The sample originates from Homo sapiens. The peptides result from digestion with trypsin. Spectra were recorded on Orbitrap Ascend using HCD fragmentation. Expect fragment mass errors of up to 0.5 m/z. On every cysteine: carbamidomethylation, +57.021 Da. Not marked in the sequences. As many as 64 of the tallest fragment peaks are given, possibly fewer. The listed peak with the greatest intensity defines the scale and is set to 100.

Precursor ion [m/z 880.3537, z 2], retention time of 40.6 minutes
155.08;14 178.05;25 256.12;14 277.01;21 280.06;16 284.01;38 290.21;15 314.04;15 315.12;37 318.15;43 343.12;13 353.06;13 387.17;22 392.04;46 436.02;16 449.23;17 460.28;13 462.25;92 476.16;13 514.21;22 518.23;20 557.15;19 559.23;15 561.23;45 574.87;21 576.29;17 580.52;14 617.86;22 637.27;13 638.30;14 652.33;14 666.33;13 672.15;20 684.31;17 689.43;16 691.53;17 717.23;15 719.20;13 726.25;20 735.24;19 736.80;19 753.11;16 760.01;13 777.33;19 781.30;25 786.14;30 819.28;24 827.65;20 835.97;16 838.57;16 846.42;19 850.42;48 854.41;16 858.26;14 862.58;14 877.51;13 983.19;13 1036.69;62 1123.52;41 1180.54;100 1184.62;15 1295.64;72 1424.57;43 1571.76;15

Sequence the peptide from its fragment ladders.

The precursor has m/z 880.3537 and charge 2+, which gives a neutral mass of 1758.693 Da.

y series from the C-terminal end, starting value H2O + H+ (19.018):
y ion 155.08: +136.06 = a gap, left open
y ion 315.12: +160.04 = C(+57.02)
y ion 462.25: +147.13 = F
y ion 561.23: +98.98 = V
y ion 850.42: +289.19 = a gap that could be C(+57.02) + E
y ion 1036.69: +186.27 = a gap that could be W, or A + D, or E + G, or S + V
y ion 1123.52: +86.83 = S
y ion 1180.54: +57.02 = G
y ion 1295.64: +115.10 = D
y ion 1424.57: +128.93 = E
y ion 1571.76: +147.19 = F
Delta (MH+ - last y): 187.94 = a gap that could be G + M, or S + T

b series, read from the N-terminus, beginning at a proton (1.007):
b ion 637.27: +636.26 = a gap, left open
b ion 781.30: +144.03 = a gap that could be G + S

Joining the ladders at b 781.30 and y 1036.69: 57.28 = G
Joining the ladders at b 781.30 and y 850.42: 128.99 = E

Partial sequence: [gap 187.94]FEDGSGE[gap 289.19]VFC[gap 136.06].

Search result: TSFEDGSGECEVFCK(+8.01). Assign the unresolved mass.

The gap of 187.94 is TS, calculated 188.080.
The gap of 289.19 is C(+57.02)E, calculated 289.073.
The gap of 136.06 is K(+8.01), calculated 136.109.
Total: 1758.696 Da calculated, 1758.693 Da from the precursor.

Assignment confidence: 0.99
Assignments:
155.08,y1+
315.12,y2+
318.15,b3-H2O+
462.25,y3+
561.23,y4+
637.27,b6+
781.30,b8+
786.14,y13++
850.42,y6+
1036.69,y8+
1123.52,y9+
1180.54,y10+
1295.64,y11+
1424.57,y12+
1571.76,y13+